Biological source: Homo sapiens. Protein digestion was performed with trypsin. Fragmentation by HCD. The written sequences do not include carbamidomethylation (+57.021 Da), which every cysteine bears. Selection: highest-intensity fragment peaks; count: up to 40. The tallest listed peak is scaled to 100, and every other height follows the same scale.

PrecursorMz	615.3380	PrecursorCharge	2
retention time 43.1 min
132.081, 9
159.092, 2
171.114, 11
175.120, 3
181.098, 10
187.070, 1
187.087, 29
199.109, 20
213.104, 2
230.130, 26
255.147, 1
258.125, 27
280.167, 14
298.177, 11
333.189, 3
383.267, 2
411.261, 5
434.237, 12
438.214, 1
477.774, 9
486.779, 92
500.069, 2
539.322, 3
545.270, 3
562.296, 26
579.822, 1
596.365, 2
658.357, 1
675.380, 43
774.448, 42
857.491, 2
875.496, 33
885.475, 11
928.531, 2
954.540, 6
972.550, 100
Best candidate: AWPTVLQTGTR
Conf.: 99%
Modifications: none
Molecular formula: C55H88N16O16
Precursor mass error: +4.1 ppm
Bond coverage: 9 of 10
Protein match: Succinate dehydrogenase [ubiquinone] flavoprotein subunit, mitochondrial (SDHA, P31040)
Protein's organism: Homo sapiens
Precursor neutral mass: 1228.661 Da
Residues the ladder does not order: G9-T10
Fragment assignments: 159.09 is W immonium; 171.11 is int(PT-CO); 175.12 is y1; 181.10 is int(PT-H2O); 199.11 is int(PT); 230.13 is a2; 258.13 is b2; 280.17 is int(PTV-H2O); 298.18 is int(PTV); 333.19 is y3; 411.26 is int(PTVL); 434.24 is y4; 438.21 is b4-H2O; 477.77 is y9-H2O++; 486.78 is y9++; 539.32 is int(PTVLQ); 545.27 is y5-NH3; 562.30 is y5; 579.82 is y10++; 658.36 is y6-NH3; 675.38 is y6; 774.45 is y7; 857.49 is y8-H2O; 875.50 is y8; 954.54 is y9-H2O; 972.55 is y9